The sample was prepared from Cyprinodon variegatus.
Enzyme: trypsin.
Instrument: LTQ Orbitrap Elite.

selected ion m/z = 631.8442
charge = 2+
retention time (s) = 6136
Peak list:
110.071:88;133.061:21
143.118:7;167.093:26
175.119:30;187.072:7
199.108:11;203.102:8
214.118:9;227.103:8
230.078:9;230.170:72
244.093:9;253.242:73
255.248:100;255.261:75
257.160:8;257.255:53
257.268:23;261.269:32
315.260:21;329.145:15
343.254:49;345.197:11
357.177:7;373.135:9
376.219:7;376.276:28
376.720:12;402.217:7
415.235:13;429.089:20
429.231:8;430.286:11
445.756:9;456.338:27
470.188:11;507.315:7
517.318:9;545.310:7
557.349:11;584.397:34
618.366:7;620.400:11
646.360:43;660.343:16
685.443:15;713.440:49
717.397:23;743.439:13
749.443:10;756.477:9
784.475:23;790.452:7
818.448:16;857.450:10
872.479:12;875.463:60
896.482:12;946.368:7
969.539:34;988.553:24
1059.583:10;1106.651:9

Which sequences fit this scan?
(tmt)-LSSEATGLAAN (firm, 99%)

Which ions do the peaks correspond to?
y1 = 133.061; y2-NH3 = 187.072; whole tag = 230.170; a1 = 315.260; b1 = 343.254; b2 = 430.286; b3 = 517.318; a4 = 618.366; b4 = 646.360; b5 = 717.397; a6 = 790.452; b6 = 818.448; b7-H2O = 857.450; b7 = 875.463; b8 = 988.553; b9 = 1059.583

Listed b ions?
b1, b2, b3, b4, b5, b6, b7, b8 and b9.